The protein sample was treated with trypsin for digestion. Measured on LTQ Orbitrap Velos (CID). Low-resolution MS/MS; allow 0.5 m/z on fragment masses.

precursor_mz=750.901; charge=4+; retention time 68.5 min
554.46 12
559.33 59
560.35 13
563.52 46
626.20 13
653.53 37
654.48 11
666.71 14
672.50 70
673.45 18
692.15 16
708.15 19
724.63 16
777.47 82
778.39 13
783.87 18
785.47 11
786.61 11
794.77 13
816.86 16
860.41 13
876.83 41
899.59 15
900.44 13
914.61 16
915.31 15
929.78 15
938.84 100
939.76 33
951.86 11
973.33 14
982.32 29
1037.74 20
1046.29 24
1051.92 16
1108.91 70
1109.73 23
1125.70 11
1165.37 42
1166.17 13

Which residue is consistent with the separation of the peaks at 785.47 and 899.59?
The interval measures 114.12 and matches asparagine (N), residue mass 114.04.

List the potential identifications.
#1 AKQLLVAWQDQEGVHATPENLINALNK (99%)

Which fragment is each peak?
554.46,b5
559.33,y5
560.35,y5 13C
563.52,y10^2
653.53,b6
672.50,y6
673.45,y6 13C
724.63,b7
777.47,b21^3
783.87,b14^2 or y21^3
785.47,y7
860.41,y16^2
876.83,b24^3
899.59,y8
929.78,b17-H2O^2
938.84,b17^2
982.32,y18^2
1046.29,y19^2
1051.92,b19^2
1108.91,b20^2
1125.70,y10
1165.37,b21^2

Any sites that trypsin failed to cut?
Cleavage did not occur after K2; the total is 1.

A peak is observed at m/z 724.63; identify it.
That's b7 at m/z 724.63, in other words the first 7 residues (AKQLLVA), charge 1+.